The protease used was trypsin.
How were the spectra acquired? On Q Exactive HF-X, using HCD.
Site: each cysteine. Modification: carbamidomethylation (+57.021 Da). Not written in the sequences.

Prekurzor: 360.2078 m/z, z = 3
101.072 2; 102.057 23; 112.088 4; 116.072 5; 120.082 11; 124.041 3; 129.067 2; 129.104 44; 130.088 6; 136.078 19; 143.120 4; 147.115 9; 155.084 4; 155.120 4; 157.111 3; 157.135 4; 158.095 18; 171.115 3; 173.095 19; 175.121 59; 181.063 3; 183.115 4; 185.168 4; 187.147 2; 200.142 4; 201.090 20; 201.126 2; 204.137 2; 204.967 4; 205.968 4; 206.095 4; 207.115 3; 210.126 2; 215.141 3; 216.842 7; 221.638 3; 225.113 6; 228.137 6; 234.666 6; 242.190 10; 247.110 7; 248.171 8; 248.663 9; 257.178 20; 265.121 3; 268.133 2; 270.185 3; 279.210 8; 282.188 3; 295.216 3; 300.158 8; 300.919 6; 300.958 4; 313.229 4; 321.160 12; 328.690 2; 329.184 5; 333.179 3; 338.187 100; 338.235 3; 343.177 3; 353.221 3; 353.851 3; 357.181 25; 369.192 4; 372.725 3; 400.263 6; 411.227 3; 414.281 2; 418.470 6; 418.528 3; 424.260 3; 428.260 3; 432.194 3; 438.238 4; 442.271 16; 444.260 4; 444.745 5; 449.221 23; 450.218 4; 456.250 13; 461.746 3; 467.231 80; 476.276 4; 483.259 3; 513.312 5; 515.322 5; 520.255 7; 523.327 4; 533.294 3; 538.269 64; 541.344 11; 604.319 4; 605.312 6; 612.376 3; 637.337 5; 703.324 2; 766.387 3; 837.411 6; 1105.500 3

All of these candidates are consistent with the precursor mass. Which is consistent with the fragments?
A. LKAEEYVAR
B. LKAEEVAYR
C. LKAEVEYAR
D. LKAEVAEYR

Choose D, LKAEVAEYR. Compare the matched b and y ions: 9 for A, 10 for B, 11 for C and 14 for D.

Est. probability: 0.99
Identified fragments:
338.187	y2
467.231	y3
538.269	y4
175.121	y1
102.057	imm. E
449.221	y3-H2O
201.090	int(AE)
173.095	int(AE-CO)
136.078	imm. Y
158.095	y1-NH3
442.271	b4
321.160	y2-NH3
541.344	b5
242.190	b2
300.158	int(AEV)
520.255	y4-H2O
225.113	y3-H2O^2+
837.411	y7
329.184	int(KAE)
637.337	y5
200.142	int(KA)
143.120	int(VA-CO)
523.327	b5-H2O
313.229	b3
112.088	imm. R-NH3
424.260	b4-H2O
171.115	int(VA)
766.387	y6
221.638	b4^2+
483.259	y8^2+
295.216	b3-H2O
612.376	b6
157.111	y1-H2O